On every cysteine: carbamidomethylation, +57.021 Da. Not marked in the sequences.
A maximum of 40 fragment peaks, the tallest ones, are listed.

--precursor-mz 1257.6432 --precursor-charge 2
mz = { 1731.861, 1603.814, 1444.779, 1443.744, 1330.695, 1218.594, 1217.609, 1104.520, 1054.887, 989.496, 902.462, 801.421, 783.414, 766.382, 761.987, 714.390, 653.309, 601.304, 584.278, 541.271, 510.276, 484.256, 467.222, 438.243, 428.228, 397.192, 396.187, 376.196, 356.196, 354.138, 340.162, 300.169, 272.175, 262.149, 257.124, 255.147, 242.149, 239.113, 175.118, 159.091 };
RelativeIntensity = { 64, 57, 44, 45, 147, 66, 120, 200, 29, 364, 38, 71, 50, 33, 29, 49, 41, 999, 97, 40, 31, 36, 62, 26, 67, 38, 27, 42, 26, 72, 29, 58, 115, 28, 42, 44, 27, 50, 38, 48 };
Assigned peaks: 159.09 [imm. W], 175.12 [y1+], 242.15 [internal IQ], 257.12 [internal QQ], 262.15 [y2+], 272.18 [a2+], 300.17 [b2+], 340.16 [internal PQN], 376.20 [y3+], 428.23 [b3+], 584.28 [y5-NH3+], 601.30 [y5+], 653.31 [b5-NH3+], 714.39 [y6+], 766.38 [b6-NH3+], 783.41 [b6+], 801.42 [y7+], 902.46 [y8+], 989.50 [y9+], 1104.52 [y10+], 1217.61 [y11+], 1330.70 [y12+], 1603.81 [y14+], 1731.86 [y15+]
Interpretation: WIQQNLQCLLLDSTSIPQNSR
Estimated confidence: 99%
Modified residues: only the fixed ones | Elemental formula: C108H176N32O35S | Calculated monoisotopic mass: 2513.2697 Da | Share of listed intensity explained: 81% | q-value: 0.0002 | Neutral mass: 2513.272 Da | Residues the ladder does not order: W1-I2, Q4-L6, C8-L9, P17-Q18

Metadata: Proteolytic enzyme: trypsin. Mass spectrometer: Orbitrap Fusion Lumos.